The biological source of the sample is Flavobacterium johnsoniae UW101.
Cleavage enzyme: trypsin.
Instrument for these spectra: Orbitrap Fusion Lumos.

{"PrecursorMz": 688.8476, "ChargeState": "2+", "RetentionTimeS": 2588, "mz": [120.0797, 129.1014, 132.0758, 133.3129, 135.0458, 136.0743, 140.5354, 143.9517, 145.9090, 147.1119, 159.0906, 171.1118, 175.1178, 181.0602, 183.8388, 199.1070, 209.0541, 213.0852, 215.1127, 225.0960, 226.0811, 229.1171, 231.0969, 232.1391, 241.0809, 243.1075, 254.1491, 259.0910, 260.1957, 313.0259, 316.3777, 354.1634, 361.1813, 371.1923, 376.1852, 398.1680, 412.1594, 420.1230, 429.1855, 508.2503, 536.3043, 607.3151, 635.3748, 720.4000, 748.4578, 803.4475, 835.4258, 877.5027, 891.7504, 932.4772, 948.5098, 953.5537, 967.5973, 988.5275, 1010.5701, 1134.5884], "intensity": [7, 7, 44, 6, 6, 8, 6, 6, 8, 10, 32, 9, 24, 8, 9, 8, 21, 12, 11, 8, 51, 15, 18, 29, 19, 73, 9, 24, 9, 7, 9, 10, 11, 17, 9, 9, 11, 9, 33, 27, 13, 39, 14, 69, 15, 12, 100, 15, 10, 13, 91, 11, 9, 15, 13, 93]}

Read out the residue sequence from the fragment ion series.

For precursor m/z 688.8476 and charge 2+: neutral mass 1375.681 Da.

In the y series, reading runs from the C-terminus and begins at water plus a proton (19.018):
y1 175.1178: +156.1000 = R
y2 232.1391: +57.0213 = G
y3 361.1813: +129.0422 = E
y4 508.2503: +147.0690 = F
y5 607.3151: +99.0648 = V
y6 720.4000: +113.0849 = L/I
y7 835.4258: +115.0258 = D
y8 948.5098: +113.0840 = L/I
y9 1134.5884: +186.0786 = W
Intact peptide (MH+) less the final y ion: 242.10 = possibly N + Q (order not shown)

b fragments, read from the N-terminus, starting with one proton (1.007):
b2 243.1075: +242.1002 = possibly N + Q (order not shown)
b3 429.1855: +186.0780 = W

Sequence with mass gaps: <242.1002>WLDLVFEGR. Leu and Ile weigh the same, so both are written L.

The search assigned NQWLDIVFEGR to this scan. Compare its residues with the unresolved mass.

NQ accounts for the 242.1002 gap (calc. 242.102).
Total: 1375.688 Da calculated, 1375.681 Da from the precursor.

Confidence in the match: 0.99
Fragment ions: F immonium (120.0797) | W immonium (159.0906) | y1 (175.1178) | a2 (215.1127) | b2-18 (225.0960) | b2-17 (226.0811) | internal-LD (229.1171) | y2 (232.1391) | b2 (243.1075) | y3 (361.1813) | internal-VFE (376.1852) | b3-17 (412.1594) | b3 (429.1855) | y4 (508.2503) | y5 (607.3151) | y6 (720.4000) | y7 (835.4258) | y8 (948.5098) | y9 (1134.5884)